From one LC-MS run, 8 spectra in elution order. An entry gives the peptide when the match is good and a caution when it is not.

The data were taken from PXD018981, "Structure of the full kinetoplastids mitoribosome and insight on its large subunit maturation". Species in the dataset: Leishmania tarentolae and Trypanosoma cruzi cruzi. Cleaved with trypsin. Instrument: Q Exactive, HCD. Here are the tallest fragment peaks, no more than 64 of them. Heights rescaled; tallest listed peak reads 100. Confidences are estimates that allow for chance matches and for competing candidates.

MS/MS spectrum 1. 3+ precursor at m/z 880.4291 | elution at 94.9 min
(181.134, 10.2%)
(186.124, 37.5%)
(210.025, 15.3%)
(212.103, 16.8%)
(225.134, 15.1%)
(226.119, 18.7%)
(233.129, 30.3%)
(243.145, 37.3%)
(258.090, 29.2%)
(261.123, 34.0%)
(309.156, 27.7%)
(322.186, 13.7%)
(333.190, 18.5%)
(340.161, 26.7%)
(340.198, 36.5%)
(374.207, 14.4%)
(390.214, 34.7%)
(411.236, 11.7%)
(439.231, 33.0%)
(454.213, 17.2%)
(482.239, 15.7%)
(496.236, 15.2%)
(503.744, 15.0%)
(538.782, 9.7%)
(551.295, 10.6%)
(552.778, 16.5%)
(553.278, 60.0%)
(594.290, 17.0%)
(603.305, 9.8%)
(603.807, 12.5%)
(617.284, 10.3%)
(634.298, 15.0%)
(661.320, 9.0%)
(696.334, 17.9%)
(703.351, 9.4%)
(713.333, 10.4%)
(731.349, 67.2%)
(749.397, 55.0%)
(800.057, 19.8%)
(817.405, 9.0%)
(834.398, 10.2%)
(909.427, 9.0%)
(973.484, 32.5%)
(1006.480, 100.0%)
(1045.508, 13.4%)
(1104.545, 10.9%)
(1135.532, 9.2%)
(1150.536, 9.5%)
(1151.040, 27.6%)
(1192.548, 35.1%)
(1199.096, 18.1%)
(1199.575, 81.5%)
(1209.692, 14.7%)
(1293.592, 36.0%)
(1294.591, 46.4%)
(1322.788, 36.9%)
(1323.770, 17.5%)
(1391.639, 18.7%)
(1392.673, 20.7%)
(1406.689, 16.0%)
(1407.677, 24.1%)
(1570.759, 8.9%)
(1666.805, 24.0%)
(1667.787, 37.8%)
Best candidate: GGKPPNPSTHPYLTGEPC[Carbamidomethyl]PVYGWK 99%
Cleavages seen: 14 of 23 | Species: Leishmania tarentolae
Peak identities: 225.134 = b3-H2O, 226.119 = b3-NH3, 243.145 = b3, 309.156 = internal PPN, 322.186 = b4-H2O, 333.190 = y2, 340.198 = b4, 374.207 = internal PYL, 390.214 = y3, 454.213 = internal PC[Carbamidomethyl]PV, 503.744 = y8²⁺, 551.295 = b6, 553.278 = y4, 594.290 = internal PPNPST, 634.298 = internal PNPSTH, 661.320 = internal PYLTGE, 749.397 = y6, 817.405 = b16²⁺, 909.427 = y7, 973.484 = b10, 1006.480 = y8, 1135.532 = y9, 1150.536 = y20²⁺, 1192.548 = y10, 1293.592 = y11, 1294.591 = y11 iso1, 1406.689 = y12, 1666.805 = y14

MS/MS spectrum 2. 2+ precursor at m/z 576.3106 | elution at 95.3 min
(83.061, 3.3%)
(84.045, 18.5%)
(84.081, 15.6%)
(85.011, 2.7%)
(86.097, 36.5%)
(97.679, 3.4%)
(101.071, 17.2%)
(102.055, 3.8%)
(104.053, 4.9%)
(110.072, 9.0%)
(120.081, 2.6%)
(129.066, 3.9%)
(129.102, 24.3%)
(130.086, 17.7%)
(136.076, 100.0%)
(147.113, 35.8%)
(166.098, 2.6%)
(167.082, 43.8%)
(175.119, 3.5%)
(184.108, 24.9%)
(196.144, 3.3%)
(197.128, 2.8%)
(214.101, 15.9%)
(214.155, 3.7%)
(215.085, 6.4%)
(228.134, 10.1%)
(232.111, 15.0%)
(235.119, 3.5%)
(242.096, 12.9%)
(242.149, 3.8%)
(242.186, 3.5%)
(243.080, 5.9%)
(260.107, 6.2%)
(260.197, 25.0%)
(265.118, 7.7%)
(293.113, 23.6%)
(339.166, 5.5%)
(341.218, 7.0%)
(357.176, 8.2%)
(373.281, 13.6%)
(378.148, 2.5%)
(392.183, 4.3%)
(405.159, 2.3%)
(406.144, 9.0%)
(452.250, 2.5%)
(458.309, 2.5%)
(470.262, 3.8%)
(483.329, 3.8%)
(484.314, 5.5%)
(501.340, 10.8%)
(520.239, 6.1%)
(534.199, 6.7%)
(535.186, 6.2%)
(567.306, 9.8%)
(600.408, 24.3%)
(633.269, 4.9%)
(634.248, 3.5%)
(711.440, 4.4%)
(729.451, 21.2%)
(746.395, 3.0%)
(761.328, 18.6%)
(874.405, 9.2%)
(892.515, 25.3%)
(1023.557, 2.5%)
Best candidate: QMYEVQILK 99%
Cleavages seen: 8 of 8 | Species: Leishmania tarentolae
Peak identities: 84.045 = immonium E-H2O, 84.081 = immonium K-NH3, 86.097 = immonium L/I, 101.071 = a1, 102.055 = immonium E, 104.053 = immonium M, 129.102 = y1-H2O, 130.086 = y1-NH3, 136.076 = immonium Y, 147.113 = y1, 214.155 = internal QI-CO, 228.134 = internal VQ, 232.111 = a2, 242.096 = b2-H2O, 242.149 = internal QI, 242.186 = y2-H2O, 243.080 = b2-NH3, 260.107 = b2, 260.197 = y2, 265.118 = internal YE-CO, 293.113 = internal YE, 339.166 = internal EVQ-H2O, 341.218 = internal VQI, 357.176 = internal EVQ, 373.281 = y3, 392.183 = internal YEV, 405.159 = b3-H2O, 406.144 = b3-NH3, 470.262 = internal EVQI, 483.329 = y4-H2O, 484.314 = y4-NH3, 501.340 = y4, 520.239 = internal YEVQ, 534.199 = b4-H2O, 535.186 = b4-NH3, 567.306 = precursor-H2O²⁺, 600.408 = y5, 633.269 = b5-H2O, 634.248 = b5-NH3, 711.440 = y6-H2O, 729.451 = y6, 761.328 = b6-H2O, 874.405 = b7-H2O, 892.515 = y7, 1023.557 = y8

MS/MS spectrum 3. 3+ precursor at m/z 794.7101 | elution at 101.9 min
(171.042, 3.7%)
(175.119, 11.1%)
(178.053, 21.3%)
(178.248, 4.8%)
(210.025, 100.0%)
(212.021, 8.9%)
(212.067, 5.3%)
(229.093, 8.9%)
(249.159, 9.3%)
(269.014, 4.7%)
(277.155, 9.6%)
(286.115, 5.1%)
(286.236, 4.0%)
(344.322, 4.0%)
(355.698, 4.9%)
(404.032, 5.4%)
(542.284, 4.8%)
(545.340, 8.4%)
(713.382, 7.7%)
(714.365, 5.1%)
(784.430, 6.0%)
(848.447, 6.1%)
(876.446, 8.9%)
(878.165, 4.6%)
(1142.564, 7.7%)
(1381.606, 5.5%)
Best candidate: NNGYAISTPTHSQYMGDGILSR 60%
Peak identities: 175.119 = y1, 212.067 = b2-NH3, 229.093 = b2, 286.115 = b3, 545.340 = y5

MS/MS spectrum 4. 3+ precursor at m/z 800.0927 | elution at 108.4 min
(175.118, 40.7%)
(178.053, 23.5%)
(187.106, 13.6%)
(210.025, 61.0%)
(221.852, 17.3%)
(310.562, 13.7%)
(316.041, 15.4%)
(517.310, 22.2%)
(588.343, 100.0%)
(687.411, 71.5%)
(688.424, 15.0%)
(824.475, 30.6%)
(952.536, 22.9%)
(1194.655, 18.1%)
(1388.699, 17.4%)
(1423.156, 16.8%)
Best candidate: VSPPSHTQAWLLEQHVAGTLAR 90%
Cleavages seen: 8 of 21 | Species: Leishmania tarentolae
Peak identities: 175.118 = y1, 187.106 = b2, 517.310 = y5, 588.343 = y6, 687.411 = y7, 824.475 = y8, 952.536 = y9, 1194.655 = y11

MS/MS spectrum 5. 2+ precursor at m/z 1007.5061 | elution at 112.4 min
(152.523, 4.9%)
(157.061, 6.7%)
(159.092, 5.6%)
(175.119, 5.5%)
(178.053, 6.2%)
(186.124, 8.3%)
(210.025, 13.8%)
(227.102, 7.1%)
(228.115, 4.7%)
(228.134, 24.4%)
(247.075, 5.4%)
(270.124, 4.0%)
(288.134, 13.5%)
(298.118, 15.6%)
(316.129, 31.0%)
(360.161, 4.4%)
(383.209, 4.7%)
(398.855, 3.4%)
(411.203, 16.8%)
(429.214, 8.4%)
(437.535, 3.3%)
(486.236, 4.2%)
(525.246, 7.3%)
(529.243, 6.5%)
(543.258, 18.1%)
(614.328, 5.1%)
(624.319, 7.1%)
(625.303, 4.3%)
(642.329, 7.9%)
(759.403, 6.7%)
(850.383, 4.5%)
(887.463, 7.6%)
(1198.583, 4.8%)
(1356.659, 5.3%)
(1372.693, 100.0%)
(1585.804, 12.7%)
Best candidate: EWINVPEMKQNELVER 90%
Cleavages seen: 7 of 15 | Species: Leishmania tarentolae
Peak identities: 159.092 = immonium W, 175.119 = y1, 227.102 = internal PE, 228.134 = internal IN, 288.134 = a2, 298.118 = b2-H2O, 316.129 = b2, 411.203 = b3-H2O, 429.214 = b3, 486.236 = internal PEMK, 525.246 = b4-H2O, 543.258 = b4, 614.328 = a5, 624.319 = b5-H2O, 625.303 = b5-NH3, 642.329 = b5, 759.403 = y6, 887.463 = y7, 1372.693 = y11, 1585.804 = y13

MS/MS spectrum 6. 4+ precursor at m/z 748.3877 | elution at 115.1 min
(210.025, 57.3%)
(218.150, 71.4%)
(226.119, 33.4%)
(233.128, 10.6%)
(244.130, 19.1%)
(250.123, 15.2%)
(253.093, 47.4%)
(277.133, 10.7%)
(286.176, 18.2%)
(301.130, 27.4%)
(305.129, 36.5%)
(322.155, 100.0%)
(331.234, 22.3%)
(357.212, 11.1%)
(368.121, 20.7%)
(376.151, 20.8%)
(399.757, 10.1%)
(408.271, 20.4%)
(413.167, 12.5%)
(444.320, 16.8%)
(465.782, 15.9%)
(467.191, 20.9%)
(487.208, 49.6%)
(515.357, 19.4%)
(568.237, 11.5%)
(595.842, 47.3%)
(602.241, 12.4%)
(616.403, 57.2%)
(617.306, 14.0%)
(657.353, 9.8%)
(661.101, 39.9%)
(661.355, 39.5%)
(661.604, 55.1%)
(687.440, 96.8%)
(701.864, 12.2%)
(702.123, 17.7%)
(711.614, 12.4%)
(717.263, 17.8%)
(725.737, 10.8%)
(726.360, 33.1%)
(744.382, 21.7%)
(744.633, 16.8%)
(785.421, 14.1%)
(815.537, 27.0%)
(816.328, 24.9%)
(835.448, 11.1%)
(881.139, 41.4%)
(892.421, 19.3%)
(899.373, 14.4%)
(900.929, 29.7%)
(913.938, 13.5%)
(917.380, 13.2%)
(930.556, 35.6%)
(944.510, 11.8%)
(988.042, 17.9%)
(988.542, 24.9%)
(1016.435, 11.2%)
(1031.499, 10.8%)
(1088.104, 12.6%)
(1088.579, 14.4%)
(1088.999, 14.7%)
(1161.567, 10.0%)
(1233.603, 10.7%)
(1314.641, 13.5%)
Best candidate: WYHDDVTVSTIRPTEPYDKATALLAK 99%
Cleavages seen: 17 of 25 | Species: Leishmania tarentolae
Peak identities: 218.150 = y2, 244.130 = internal DK, 253.093 = internal HD, 286.176 = internal TAL, 301.130 = internal YH, 322.155 = a2, 331.234 = y3, 357.212 = internal ATAL, 368.121 = internal HDD, 376.151 = internal PYD, 399.757 = y8-NH3²⁺, 408.271 = y8²⁺, 444.320 = y4, 465.782 = y9²⁺, 467.191 = internal HDDV, 487.208 = b3, 515.357 = y5, 595.842 = y11²⁺, 602.241 = b4, 616.403 = y6, 661.101 = y24⁴⁺, 661.355 = y24⁴⁺ iso1, 661.604 = y24⁴⁺ iso2, 687.440 = y7, 701.864 = y25⁴⁺, 717.263 = b5, 725.737 = y20³⁺, 815.537 = y8, 816.328 = b6, 835.448 = y23³⁺, 881.139 = y24³⁺, 892.421 = b15-NH3²⁺, 899.373 = b7-H2O, 900.929 = b15²⁺, 917.380 = b7, 930.556 = y9, 988.042 = y18²⁺, 988.542 = y18²⁺ iso1, 1016.435 = b8, 1088.104 = y20²⁺

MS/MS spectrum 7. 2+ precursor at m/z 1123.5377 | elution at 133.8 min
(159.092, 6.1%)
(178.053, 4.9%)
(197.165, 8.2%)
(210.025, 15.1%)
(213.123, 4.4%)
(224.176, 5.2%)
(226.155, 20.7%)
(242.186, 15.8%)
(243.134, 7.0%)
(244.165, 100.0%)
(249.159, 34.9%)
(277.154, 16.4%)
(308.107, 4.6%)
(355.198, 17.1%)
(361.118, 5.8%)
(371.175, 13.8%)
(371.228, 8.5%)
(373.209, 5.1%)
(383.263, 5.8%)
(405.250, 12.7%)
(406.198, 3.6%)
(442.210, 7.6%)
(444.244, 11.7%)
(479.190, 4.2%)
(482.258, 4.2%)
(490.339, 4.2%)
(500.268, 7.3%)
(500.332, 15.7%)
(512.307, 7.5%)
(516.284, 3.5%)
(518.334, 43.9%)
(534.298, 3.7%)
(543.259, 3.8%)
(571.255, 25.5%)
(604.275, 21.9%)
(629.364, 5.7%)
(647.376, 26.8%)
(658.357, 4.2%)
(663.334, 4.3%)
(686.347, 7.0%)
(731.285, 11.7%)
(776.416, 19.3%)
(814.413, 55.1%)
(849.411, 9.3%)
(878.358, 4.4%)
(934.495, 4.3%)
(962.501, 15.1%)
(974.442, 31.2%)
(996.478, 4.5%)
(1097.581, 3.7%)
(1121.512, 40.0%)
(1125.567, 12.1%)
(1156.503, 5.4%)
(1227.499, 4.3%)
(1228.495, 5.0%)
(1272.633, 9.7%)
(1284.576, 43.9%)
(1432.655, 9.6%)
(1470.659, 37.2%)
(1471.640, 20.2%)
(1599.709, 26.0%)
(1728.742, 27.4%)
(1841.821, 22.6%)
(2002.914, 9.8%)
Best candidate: YLKLEEWYFC[Carbamidomethyl]PLC[Carbamidomethyl]AEPK 99%
Cleavages seen: 13 of 16 | Species: Leishmania tarentolae
Peak identities: 159.092 = immonium W, 226.155 = y2-H2O, 242.186 = internal LK, 243.134 = internal LE, 244.165 = y2, 249.159 = a2, 277.154 = b2, 308.107 = internal FC[Carbamidomethyl], 355.198 = y3-H2O, 361.118 = internal C[Carbamidomethyl]AE, 371.175 = internal C[Carbamidomethyl]PL, 371.228 = internal KLE, 373.209 = y3, 405.250 = b3, 442.210 = internal PLC[Carbamidomethyl]A, 444.244 = y4, 479.190 = internal EWY, 490.339 = a4, 500.268 = internal KLEE, 518.334 = b4, 571.255 = internal PLC[Carbamidomethyl]AE, 604.275 = y5, 629.364 = b5-H2O, 647.376 = b5, 776.416 = b6, 814.413 = y7, 962.501 = b7, 974.442 = y8, 1121.512 = y9, 1125.567 = b8, 1272.633 = b9, 1284.576 = y10, 1432.655 = b10, 1470.659 = y11, 1599.709 = y12, 1728.742 = y13, 1841.821 = y14, 2002.914 = b15

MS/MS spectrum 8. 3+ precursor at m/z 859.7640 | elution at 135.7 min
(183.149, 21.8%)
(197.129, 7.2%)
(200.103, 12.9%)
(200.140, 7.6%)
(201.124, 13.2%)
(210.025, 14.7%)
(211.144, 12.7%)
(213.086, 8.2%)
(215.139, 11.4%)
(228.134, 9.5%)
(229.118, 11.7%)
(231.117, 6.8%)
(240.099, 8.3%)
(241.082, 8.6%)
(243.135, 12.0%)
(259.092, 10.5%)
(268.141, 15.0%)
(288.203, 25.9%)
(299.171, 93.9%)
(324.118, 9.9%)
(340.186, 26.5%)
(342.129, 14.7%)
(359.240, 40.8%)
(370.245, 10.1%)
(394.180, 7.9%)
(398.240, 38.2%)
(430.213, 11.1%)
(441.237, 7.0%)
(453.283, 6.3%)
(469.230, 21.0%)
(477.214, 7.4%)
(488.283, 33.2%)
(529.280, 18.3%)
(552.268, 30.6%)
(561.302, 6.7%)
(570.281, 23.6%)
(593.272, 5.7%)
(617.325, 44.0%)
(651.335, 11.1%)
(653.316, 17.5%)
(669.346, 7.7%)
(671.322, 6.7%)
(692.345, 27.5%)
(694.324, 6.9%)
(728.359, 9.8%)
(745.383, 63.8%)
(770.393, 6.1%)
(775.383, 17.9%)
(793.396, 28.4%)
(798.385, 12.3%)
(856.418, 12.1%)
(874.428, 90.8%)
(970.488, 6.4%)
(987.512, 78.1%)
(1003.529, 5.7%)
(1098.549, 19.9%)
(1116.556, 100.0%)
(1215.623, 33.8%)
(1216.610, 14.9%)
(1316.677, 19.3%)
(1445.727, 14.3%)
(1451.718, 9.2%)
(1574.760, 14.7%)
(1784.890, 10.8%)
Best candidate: VAQVMYTPIEETVELEQEEALR 99%
Cleavages seen: 17 of 21 | Species: Leishmania tarentolae
Peak identities: 183.149 = internal PI-CO, 200.103 = internal AQ, 200.140 = internal QV-CO, 201.124 = internal TV, 211.144 = internal PI, 215.139 = internal IE-CO, 228.134 = internal QV, 229.118 = internal VE, 231.117 = internal VM, 241.082 = internal EE-H2O, 243.135 = internal IE, 259.092 = internal EE, 288.203 = y2, 299.171 = b3, 340.186 = internal PIE, 359.240 = y3, 370.245 = a4, 394.180 = internal VMY, 398.240 = b4, 430.213 = internal AQVM, 441.237 = internal TPIE, 469.230 = internal PIEE, 488.283 = y4, 529.280 = b5, 570.281 = internal PIEET, 617.325 = y5, 669.346 = internal PIEETV, 692.345 = b6, 728.359 = y6-NH3, 745.383 = y6, 775.383 = b7-H2O, 793.396 = b7, 856.418 = y7-H2O, 874.428 = y7, 970.488 = y8-NH3, 987.512 = y8, 1003.529 = b9, 1098.549 = y9-H2O, 1116.556 = y9, 1215.623 = y10, 1316.677 = y11, 1445.727 = y12, 1574.760 = y13, 1784.890 = y15